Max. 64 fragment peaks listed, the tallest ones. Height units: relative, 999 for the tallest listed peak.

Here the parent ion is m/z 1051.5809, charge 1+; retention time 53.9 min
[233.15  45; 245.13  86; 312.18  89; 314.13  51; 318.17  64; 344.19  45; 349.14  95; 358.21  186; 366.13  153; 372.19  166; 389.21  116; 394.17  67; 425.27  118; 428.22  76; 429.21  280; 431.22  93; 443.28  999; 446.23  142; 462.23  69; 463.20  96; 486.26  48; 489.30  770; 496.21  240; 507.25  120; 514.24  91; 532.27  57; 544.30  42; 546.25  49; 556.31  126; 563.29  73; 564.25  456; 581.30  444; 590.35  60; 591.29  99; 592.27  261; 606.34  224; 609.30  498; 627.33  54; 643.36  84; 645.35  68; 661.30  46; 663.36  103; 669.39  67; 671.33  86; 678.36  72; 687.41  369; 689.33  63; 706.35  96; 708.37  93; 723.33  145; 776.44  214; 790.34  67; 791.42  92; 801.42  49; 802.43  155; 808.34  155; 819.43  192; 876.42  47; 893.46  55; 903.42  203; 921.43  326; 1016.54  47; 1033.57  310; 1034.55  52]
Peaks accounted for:
443.28  y_4
609.30  b_5
581.30  a_5
1033.57  parent-H2O
429.21  b_4-NH3
592.27  b_5-NH3
606.34  y_5
776.44  y_7
819.43  b_7
446.23  b_4
425.27  y_4-H2O
389.21  b_3
663.36  y_6
591.29  b_5-H2O
706.35  b_6
431.22  IGYP internal
312.18  PIT internal
428.22  b_4-H2O
645.35  y_6-H2O
689.33  b_6-NH3
1034.55  parent-NH3
801.42  b_7-H2O
233.15  y_2
Likeliest peptide: QFIGYPITL
Est. probability: 0.65
Could also be: QFLGYPITL (prob. 0.35)
Precursor neutral mass: 1050.574 Da

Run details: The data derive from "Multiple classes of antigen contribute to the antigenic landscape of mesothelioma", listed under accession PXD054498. Sample source (organism): Homo sapiens. Proteolytic digestion was not part of the sample preparation. The experiment used Bruker Daltonics timsTOF series as its mass spectrometer.